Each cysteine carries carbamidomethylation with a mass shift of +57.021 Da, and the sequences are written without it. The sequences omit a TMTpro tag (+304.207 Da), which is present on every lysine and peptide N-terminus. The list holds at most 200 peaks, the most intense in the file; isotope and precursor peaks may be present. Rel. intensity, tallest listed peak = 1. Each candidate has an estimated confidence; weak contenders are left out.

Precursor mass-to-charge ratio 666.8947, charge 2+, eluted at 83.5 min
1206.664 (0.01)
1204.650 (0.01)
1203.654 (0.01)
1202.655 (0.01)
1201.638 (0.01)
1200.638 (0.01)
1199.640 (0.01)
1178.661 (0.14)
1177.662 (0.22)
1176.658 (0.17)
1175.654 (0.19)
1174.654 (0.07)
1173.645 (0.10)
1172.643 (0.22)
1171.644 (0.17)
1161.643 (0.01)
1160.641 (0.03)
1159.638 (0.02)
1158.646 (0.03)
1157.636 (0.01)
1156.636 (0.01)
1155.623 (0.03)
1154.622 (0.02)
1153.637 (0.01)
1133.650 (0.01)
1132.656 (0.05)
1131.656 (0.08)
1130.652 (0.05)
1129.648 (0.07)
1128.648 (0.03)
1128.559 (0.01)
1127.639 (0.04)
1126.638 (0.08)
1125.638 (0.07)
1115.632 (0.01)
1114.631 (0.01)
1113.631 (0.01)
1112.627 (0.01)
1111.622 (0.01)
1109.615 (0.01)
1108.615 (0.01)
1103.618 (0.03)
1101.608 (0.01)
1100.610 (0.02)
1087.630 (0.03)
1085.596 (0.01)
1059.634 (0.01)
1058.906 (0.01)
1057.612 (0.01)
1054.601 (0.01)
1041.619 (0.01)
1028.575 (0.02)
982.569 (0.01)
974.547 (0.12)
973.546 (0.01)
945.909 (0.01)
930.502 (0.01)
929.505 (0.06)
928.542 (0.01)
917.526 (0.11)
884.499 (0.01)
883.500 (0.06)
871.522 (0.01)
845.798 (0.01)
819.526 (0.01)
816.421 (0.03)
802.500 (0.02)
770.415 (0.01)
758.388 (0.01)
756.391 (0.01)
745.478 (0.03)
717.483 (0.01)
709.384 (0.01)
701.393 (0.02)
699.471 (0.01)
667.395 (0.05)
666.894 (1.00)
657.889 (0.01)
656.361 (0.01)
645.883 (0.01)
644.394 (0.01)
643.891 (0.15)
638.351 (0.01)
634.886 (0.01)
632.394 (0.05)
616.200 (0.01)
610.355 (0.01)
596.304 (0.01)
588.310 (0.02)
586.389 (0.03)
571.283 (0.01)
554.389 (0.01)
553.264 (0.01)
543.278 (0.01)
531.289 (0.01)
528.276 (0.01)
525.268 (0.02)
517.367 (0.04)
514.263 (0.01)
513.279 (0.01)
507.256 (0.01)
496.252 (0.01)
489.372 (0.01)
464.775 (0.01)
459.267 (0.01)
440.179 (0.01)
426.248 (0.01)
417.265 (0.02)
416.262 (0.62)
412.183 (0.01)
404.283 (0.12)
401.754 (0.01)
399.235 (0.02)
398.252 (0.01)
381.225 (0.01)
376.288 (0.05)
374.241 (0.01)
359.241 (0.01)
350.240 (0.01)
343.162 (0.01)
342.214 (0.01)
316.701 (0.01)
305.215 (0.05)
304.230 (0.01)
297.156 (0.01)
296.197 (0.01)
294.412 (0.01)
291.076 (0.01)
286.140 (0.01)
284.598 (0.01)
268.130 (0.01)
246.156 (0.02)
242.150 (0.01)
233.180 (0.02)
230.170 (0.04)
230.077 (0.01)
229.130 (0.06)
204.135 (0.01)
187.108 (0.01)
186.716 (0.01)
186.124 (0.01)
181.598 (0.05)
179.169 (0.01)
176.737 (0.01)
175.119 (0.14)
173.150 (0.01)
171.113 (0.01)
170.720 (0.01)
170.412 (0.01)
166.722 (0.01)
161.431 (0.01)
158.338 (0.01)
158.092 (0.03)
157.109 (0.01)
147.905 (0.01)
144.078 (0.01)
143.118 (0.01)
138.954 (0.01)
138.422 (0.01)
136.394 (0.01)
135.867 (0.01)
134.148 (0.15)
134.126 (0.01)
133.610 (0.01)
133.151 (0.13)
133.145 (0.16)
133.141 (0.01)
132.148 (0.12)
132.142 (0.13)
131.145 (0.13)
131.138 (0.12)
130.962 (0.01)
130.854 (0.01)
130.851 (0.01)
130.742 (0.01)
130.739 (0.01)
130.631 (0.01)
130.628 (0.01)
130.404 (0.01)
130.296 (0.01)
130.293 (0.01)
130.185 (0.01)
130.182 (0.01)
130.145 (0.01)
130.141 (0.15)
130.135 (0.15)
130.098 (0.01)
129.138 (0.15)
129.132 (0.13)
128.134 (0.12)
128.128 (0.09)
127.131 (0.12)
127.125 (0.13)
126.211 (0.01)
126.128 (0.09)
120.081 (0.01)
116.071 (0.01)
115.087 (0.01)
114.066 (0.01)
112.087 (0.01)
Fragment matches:
175.119,y1 +R
246.156,y2 +A
359.241,y3 +I
416.262,y4 +G
531.289,y5 +D
588.310,y6 +G
701.393,y7 +I
816.421,y8 +S[+27.9949]
929.505,y9 +L
404.283,b1 +V
517.367,b2 +L
632.394,b3 +S[+27.9949]
745.478,b4 +I
802.500,b5 +G
917.526,b6 +D
974.547,b7 +G
1087.630,b8 +I
157.109,y1-H2O
158.092,y1-NH3
229.130,y2-NH3
342.214,y3-NH3
398.252,y4-H2O
399.235,y4-NH3
513.279,y5-H2O
514.263,y5-NH3
571.283,y6-NH3
376.288,a1
489.372,a2
717.483,a4
1059.634,a8
657.889,p-H2O++
666.894,p++
143.118,int(IG-CO)
171.113,int(IG)
230.077,int(GDG)
242.150,int(GIA)
268.130,int(S[+27.9949]IG-H2O)
286.140,int(S[+27.9949]IG)
343.162,int(IGDG)
112.087,immonium R-NH3
305.215,tag ion
126.128,tag reporter
127.125,tag reporter
127.131,tag reporter
128.128,tag reporter
128.134,tag reporter
129.132,tag reporter
129.138,tag reporter
130.135,tag reporter
130.141,tag reporter
130.145,tag reporter
131.138,tag reporter
131.145,tag reporter
132.142,tag reporter
132.148,tag reporter
133.141,tag reporter
133.145,tag reporter
133.151,tag reporter
134.148,tag reporter
417.265,y4 M+1
667.395,p++ M+1
930.502,y9 M+1
Best match: VLS[+27.9949]IGDGIAR (confidence 90%)
Mods: formylation on S3
Formula: C52[13C]7H102N14[15N]2O18
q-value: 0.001
Protein: ATP synthase F(1) complex subunit alpha, mitochondrial (Atp5f1a, Q03265)
Protein positions: 74-83
Protein's organism: Mus musculus
Precursor neutral mass: 1331.775 Da
Order taken from the database: none

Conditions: Sample: Mus musculus. Sample conditions: material: liver; mixed channels: liver from 8 mouse strains (129S1/SvImJ, A/J, C57BL/6J, CAST/EiJ, NOD/ShiLtJ, NZO/HlLtJ, PWK/PhJ, WSB/EiJ). The digesting enzyme was trypsin. Instrument = Orbitrap Eclipse; fragmentation = HCD.